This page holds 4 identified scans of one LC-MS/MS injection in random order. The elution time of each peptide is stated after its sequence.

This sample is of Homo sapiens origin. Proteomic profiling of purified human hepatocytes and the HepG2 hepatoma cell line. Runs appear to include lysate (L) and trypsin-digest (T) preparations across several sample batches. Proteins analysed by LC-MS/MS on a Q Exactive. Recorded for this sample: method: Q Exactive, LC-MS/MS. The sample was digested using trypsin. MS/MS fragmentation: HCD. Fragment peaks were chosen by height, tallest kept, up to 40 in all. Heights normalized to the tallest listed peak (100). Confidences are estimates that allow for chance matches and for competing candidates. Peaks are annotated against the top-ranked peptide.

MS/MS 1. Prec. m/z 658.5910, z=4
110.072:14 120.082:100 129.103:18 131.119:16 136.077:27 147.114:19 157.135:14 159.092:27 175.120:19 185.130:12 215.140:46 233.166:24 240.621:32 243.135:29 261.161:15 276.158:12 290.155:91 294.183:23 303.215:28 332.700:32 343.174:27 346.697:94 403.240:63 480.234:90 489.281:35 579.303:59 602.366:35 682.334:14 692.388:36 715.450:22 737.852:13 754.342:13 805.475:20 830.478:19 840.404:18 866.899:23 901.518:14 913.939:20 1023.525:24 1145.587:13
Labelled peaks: y1 at 147.11, y2 at 303.22, y4 at 489.28, y5 at 602.37, y6 at 715.45, y7 at 830.48, y8 at 901.52, y10 at 1145.59, y12^2 at 682.33, y15^2 at 840.40, y16^2 at 913.94, b3 at 343.17, b4 at 480.23, b4^2 at 240.62, b5 at 579.30, b5^2 at 290.16, b6 at 692.39, b6^2 at 346.70, b7 at 805.48, b7^2 at 403.24, y1-H2O at 129.10, y13-NH3^2 at 737.85, int(LA-CO) at 157.14, int(LA) at 185.13, int(LF-CO) at 233.17, int(LF) at 261.16, H immonium at 110.07, F immonium at 120.08
Top candidate: RADHVILFSTQSMDEADILADRK [firm, 99%]
Elution time: 130.0 minutes

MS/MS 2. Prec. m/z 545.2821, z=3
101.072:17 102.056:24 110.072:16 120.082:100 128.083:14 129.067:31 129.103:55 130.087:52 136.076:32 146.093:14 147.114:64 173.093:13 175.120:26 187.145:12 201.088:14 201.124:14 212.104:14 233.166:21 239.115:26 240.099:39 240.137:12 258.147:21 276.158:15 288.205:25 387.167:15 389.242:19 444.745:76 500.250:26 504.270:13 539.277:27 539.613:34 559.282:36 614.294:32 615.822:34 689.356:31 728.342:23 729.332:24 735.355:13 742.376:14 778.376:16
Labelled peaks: y1 at 147.11, y2 at 276.16, y3 at 389.24, y4 at 504.27, y7^2 at 444.75, y9^2 at 559.28, y10^2 at 615.82, y11^2 at 689.36, y1-H2O at 129.10, y1-NH3 at 130.09, y2-H2O at 258.15, b2-H2O at 239.12, b2-NH3 at 240.10, b3-NH3 at 387.17, b4-NH3 at 500.25, b5-NH3 at 614.29, b6-H2O at 728.34, b6-NH3 at 729.33, b12-H2O^2 at 735.36, a1 at 101.07, precursor-H2O^3 at 539.28, E immonium at 102.06, F immonium at 120.08, precursor-H2O^3 isotope at 539.61
Top candidate: QQFLNDLRN(deam)DIEK [firm, 99%]
Elution time: 94.5 minutes

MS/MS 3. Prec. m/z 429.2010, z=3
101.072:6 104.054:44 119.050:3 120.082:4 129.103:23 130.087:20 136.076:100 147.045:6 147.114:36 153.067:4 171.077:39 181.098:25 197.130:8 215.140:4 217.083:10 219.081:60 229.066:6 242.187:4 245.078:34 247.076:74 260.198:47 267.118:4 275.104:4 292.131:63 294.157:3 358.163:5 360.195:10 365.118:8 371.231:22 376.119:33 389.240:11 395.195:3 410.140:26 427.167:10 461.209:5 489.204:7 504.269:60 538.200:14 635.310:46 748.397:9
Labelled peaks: y1 at 147.11, y2 at 260.20, y3 at 389.24, y4 at 504.27, y5 at 635.31, y6 at 748.40, b2 at 247.08, b3 at 410.14, b4 at 538.20, y1-H2O at 129.10, y1-NH3 at 130.09, y2-H2O at 242.19, y3-H2O at 371.23, b2-H2O at 229.07, a2 at 219.08, int(DE-CO) at 217.08, int(DE) at 245.08, int(YQ) at 292.13, int(DEI) at 358.16, int(MDE) at 376.12, int(IMDE) at 489.20, Q immonium at 101.07, M immonium at 104.05, Y immonium at 136.08
Top candidate: DMYQIMDEIK [firm, 99%]
Elution time: 149.4 minutes

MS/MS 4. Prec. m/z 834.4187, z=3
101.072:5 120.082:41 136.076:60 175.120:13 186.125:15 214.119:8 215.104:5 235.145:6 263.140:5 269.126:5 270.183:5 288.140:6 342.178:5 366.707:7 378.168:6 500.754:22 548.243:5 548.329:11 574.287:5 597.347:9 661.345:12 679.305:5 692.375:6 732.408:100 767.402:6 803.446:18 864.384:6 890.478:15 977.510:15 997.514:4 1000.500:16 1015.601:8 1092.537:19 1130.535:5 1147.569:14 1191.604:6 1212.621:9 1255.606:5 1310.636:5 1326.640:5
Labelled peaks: y1 at 175.12, y6 at 732.41, y6^2 at 366.71, y7 at 803.45, y8 at 890.48, y9 at 977.51, y10 at 1092.54, y11 at 1191.60, b3 at 288.14, b6 at 661.35, b10 at 1000.50, b11 at 1147.57, b12 at 1310.64, b6-CH4SO at 597.35, b11-NH3 at 1130.54, int(VD) at 215.10, int(YV-CO) at 235.15, int(YV) at 263.14, int(PGN) at 269.13, int(GVL) at 270.18, int(YVD) at 378.17, F immonium at 120.08, Y immonium at 136.08
Top candidate: MGVLM(ox)LPGNAFYVDSSAPSPYLR [good, 95%]
Elution time: 200.8 minutes